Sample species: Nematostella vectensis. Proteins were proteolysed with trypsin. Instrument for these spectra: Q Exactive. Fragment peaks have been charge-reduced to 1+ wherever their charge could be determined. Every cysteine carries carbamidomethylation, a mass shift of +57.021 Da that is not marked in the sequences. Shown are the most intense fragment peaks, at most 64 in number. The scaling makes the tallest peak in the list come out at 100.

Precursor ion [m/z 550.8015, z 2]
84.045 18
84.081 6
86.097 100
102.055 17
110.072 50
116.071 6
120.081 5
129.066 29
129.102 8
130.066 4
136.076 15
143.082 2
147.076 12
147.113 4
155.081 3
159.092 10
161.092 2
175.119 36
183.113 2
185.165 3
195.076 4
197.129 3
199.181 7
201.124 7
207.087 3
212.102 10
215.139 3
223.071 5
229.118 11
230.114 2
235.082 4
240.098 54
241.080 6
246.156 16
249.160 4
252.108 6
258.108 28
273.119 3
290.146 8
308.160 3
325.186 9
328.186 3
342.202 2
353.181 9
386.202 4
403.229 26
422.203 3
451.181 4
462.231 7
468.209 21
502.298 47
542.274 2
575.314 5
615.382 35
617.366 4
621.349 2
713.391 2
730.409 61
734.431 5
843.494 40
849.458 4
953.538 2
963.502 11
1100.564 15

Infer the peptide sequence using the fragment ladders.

A precursor at m/z 550.8015 with charge 2+ means a neutral mass of 1099.588 Da.

y series, C-terminal residue first, counted from water plus a proton (19.018):
y1 175.119: +156.101 = R
y2 290.146: +115.027 = D
y3 403.229: +113.083 = L/I
y4 502.298: +99.069 = V
y5 615.382: +113.084 = L/I
y6 730.409: +115.027 = D
y7 843.494: +113.085 = L/I
Delta (MH+ - last y): 257.10 = maybe A + W, or C(+57.02) + P, or E + Q; order not shown

These steps get as far as [gap 257.10]LDLVLDR, leaving the gaps open. Read L as L or I.

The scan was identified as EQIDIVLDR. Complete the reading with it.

- EQ: calculated 257.101, observed 257.10
Total: 1099.587 Da calculated, 1099.588 Da from the precursor.

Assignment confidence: confident
Labelled peaks: y1 +R at 175.119; y2 +D at 290.146; y3 +L at 403.229; y4 +V at 502.298; y5 +I at 615.382; y6 +D at 730.409; y7 +I at 843.494; b2 +EQ at 258.108; y2-17 at 273.119; y3-17 at 386.202; y8-18 at 953.538; b2-18 at 240.098; b2-17 at 241.080; b3-18 at 353.181; b4-18 at 468.209; a1 at 102.055; a2 at 230.114; int(ID-28) at 201.124; int(ID) at 229.118; int(DIV) at 328.186; int(IDI) at 342.202; imm E-18 at 84.045; imm L/I at 86.097